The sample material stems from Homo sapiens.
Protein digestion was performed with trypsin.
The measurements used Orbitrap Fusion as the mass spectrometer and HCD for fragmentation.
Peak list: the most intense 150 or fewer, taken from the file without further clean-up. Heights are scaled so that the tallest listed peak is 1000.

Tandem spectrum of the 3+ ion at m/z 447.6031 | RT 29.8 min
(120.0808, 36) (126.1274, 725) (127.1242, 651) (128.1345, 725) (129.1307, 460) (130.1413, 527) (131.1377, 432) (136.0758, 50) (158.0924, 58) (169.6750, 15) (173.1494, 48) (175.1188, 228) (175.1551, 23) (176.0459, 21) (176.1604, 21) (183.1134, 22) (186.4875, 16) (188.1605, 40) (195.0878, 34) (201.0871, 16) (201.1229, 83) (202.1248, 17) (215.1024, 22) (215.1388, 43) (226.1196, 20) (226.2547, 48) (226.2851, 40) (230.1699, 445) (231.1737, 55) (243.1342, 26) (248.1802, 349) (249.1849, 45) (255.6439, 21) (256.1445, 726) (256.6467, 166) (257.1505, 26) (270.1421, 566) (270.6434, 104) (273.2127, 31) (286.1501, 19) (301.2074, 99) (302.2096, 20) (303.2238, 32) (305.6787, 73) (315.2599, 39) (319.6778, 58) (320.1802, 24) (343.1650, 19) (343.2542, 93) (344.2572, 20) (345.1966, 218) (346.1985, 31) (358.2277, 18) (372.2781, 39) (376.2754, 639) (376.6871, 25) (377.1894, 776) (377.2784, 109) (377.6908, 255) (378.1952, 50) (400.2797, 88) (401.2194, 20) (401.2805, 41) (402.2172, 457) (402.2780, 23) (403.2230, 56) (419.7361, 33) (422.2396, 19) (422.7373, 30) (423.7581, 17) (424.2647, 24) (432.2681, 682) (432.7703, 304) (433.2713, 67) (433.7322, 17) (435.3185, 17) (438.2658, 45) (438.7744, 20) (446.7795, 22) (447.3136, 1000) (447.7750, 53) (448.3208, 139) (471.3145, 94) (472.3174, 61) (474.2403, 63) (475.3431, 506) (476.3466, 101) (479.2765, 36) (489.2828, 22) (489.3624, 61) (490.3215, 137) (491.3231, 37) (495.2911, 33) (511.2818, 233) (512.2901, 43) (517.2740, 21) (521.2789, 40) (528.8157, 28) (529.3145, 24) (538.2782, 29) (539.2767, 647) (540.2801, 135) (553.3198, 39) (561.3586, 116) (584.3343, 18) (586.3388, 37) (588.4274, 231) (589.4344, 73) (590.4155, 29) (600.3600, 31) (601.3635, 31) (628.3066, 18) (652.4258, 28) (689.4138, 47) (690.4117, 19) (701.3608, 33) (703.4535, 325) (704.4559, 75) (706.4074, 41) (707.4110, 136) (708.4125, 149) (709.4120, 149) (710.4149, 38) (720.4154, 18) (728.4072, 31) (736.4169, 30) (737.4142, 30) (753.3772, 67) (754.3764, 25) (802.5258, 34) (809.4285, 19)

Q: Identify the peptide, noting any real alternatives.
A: {"(+229.16)-N(+0.98)GHVDIVK(+229.16)": 0.99}

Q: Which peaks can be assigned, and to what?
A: b5²⁺ = 377.1894 | tag reporter = 126.1274 | tag reporter = 128.1345 | tag reporter = 127.1242 | b3 = 539.2767 | y1 = 376.2754 | b3²⁺ = 270.1421 | tag reporter = 130.1413 | y2 = 475.3431 | tag reporter = 129.1307 | b2 = 402.2172 | intact tag = 230.1699 | tag reporter = 131.1377 | y4 = 703.4535 | b5²⁺+i = 377.6908 | a3 = 511.2818 | y3 = 588.4274 | b1 = 345.1966 | b3+i = 540.2801 | y1+i = 377.2784 | b3²⁺+i = 270.6434 | y2+i = 476.3466 | y4+i = 704.4559 | y3+i = 589.4344 | b5 = 753.3772 | b4²⁺ = 319.6778 | b2+i = 403.2230 | intact tag+i = 231.1737 | b5²⁺+2i = 378.1952 | a3+i = 512.2901 | y5 = 802.5258 | internal-GH = 195.0878 | b1+i = 346.1985 | b5+i = 754.3764 | b4²⁺+i = 320.1802 | internal-VD = 215.1024 | b6²⁺ = 433.7322

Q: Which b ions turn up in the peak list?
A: b1, b2, b3, b4, b5 and b6.

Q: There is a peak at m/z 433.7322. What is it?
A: The ion b6²⁺ gives the peak at m/z 433.7322; it corresponds to the first 6 residues (NGHVDI), charge 2+.

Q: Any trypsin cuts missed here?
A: Zero missed sites.